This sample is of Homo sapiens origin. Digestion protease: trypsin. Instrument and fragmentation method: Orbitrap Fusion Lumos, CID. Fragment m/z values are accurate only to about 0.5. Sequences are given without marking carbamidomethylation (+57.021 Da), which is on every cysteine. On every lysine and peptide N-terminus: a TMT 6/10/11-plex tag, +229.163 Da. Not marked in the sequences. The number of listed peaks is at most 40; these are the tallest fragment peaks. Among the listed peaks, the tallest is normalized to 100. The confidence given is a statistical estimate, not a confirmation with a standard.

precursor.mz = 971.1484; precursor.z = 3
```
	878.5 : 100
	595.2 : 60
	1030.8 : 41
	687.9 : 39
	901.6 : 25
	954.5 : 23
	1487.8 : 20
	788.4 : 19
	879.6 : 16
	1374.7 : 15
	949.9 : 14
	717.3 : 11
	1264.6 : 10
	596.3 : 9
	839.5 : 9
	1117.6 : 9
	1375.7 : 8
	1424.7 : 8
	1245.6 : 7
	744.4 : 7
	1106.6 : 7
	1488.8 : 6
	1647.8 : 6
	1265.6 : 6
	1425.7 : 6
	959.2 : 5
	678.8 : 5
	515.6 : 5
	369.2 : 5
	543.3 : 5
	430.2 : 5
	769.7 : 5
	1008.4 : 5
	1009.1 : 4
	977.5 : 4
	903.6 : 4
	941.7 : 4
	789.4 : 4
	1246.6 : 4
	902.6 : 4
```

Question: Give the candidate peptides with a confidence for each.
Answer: TVSAEALESQELCGTEVPSVPEHGR (99%)

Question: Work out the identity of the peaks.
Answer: y3 (369.2); b2 (430.2); y5 (595.2); y5+i (596.3); b11^2 (687.9); b5 (717.3); b12^2 (744.4); b6 (788.4); b6+i (789.4); y8 (878.5); y8+i (879.6); b7 (901.6); b7+i (902.6); b15^2 (903.6); y17^2 (941.7); b16-H2O^2 (959.2); y9 (977.5); b17-H2O^2 (1008.4); y10 (1106.6); b9 (1117.6); b10 (1245.6); y12 (1264.6); y12+i (1265.6); b11 (1374.7); b11+i (1375.7); y13 (1424.7); y13+i (1425.7); b12 (1487.8); b12+i (1488.8); b13 (1647.8)

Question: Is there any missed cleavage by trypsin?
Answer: None were missed.

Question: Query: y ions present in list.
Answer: y3, y5, y8, y9, y10, y12, y13 and y17.

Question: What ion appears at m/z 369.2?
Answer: m/z 369.2: y3, the last 3 residues (HGR), charge 1+.